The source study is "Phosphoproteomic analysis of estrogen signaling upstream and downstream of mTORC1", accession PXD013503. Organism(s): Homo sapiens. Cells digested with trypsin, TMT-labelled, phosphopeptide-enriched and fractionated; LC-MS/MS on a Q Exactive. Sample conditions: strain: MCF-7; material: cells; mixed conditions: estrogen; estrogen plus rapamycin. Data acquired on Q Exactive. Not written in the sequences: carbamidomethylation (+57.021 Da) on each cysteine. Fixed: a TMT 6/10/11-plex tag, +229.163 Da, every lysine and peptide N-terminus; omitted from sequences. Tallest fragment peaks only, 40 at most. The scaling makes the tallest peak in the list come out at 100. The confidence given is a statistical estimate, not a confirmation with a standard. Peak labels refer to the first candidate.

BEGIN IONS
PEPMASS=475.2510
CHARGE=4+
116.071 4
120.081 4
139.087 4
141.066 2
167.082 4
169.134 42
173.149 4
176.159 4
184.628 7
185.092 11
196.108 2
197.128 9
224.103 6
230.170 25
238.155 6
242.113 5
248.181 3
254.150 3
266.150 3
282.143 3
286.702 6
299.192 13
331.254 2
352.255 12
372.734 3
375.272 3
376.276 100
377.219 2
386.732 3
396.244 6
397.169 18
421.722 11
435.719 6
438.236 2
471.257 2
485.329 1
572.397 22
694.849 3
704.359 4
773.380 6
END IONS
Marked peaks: internal-PV-CO 169.134; internal-PV 197.128; tag ion 230.170; internal-PVG 254.150; y3^2+ 286.702; y1 376.276; b2-H3PO4 396.244; b1 397.169; y3 572.397; b4 704.359; b5-H3PO4 773.380
Top hit: S[Phospho]PPLS[Phospho]PVGTTPVK
How sure: 95%
Formula: C74[13C]8H140N16[15N]2O28P2; Matched intensity: 64%; Source protein: Ashwin (C2orf49, Q9BVC5); Protein positions: 189-201; Organism: Homo sapiens; Measured neutral mass: 1896.975 Da